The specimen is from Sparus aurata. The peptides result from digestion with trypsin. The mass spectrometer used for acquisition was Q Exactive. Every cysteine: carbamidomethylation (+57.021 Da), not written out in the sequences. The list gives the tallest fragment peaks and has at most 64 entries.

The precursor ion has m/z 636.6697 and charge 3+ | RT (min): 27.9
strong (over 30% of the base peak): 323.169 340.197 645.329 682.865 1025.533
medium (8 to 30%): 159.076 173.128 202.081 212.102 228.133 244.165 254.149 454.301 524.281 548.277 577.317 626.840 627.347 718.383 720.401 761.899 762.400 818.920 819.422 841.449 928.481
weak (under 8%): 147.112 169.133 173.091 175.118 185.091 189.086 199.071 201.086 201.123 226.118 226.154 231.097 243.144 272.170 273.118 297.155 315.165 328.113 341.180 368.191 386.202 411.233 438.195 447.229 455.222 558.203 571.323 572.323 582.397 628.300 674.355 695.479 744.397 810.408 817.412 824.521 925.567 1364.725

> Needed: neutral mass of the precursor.
The calculation (m/z − 1.00728) × 3 returns 1906.987 Da.

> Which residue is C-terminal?
R = arginine.

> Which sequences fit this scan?
ASLNSAPNKPSPVPTNTGR (almost certain, 99%)

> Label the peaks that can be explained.
b2 159.076
int SL-CO 173.128
y1 175.118
int PS 185.091
int SL 201.123
int NS 202.081
int PN 212.102
int KP 226.154
int LN 228.133
int NK 243.144
a3 244.165
b3-H2O 254.149
int NSA 273.118
int SLN-H2O 297.155
int SLN 315.165
y6(2+) 323.169
int PNK 340.197
b4-H2O 368.191
b4 386.202
int APNK 411.233
y4 447.229
b5-H2O 455.222
int PNKPS 524.281
y5 548.277
y11(2+) 577.317
y6-NH3 628.300
y6 645.329
y13-NH3(2+) 674.355
y13(2+) 682.865
y14(2+) 718.383
y7 744.397
y15(2+) 761.899
y15(2+) iso1 762.400
y16-NH3(2+) 810.408
y16(2+) 818.920
y16(2+) iso1 819.422
y8 841.449
y9 928.481
y10 1025.533
y13 1364.725